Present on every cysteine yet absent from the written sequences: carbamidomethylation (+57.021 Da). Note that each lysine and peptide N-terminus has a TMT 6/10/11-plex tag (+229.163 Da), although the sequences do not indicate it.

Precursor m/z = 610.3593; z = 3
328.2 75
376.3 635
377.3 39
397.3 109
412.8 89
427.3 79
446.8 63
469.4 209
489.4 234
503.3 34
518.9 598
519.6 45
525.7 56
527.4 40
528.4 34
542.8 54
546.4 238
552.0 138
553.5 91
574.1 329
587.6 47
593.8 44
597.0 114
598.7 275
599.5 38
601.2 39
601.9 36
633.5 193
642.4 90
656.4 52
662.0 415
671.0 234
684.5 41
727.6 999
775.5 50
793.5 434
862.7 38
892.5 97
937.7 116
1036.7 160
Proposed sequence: SPLEAPLVCSGLK
Est. probability: 99%
Modifications: only the fixed ones; Chemical formula: C76[13C]8H143N17[15N]2O23S; Error: +1.5 ppm; Explained intensity: 84%; Bond coverage: 10 of 12; Precursor neutral mass: 1828.056 Da; Stretches of unproven order: S1-L3
Explained peaks:
376.3 → y1
377.3 → y1 M+1
397.3 → y5++ or b2-NH3
412.8 → b6++
446.8 → y6++
469.4 → b7++
489.4 → y2
503.3 → y7++
518.9 → b8++
527.4 → b3
542.8 → y8-H2O++
546.4 → y3
552.0 → y8++
587.6 → y9++
598.7 → b9++
633.5 → y4
642.4 → b10++
656.4 → b4
662.0 → b11-H2O++
671.0 → b11++
727.6 → b12++ or b5
775.5 → y5-H2O
793.5 → y5
892.5 → y6
937.7 → b7
1036.7 → b8

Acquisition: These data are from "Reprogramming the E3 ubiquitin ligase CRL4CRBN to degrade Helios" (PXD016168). Sample: Homo sapiens. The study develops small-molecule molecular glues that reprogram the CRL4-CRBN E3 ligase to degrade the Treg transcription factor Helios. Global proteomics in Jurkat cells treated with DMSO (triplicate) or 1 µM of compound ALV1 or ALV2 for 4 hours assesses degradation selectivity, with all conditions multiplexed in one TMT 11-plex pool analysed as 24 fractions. Experimental condition: run type: fraction series; strain: Jurkat; material: cells; health: T-cell acute lymphoblastic leukemia cell line; time: 4 hours; tmt channels: vehicle (DMSO) x3, ALV1 1 µM, ALV2 1 µM; fraction: 16. The digestion used trypsin. Instrument: Orbitrap Fusion Lumos (fragmentation by CID). Fragment m/z values are accurate only to about 0.5.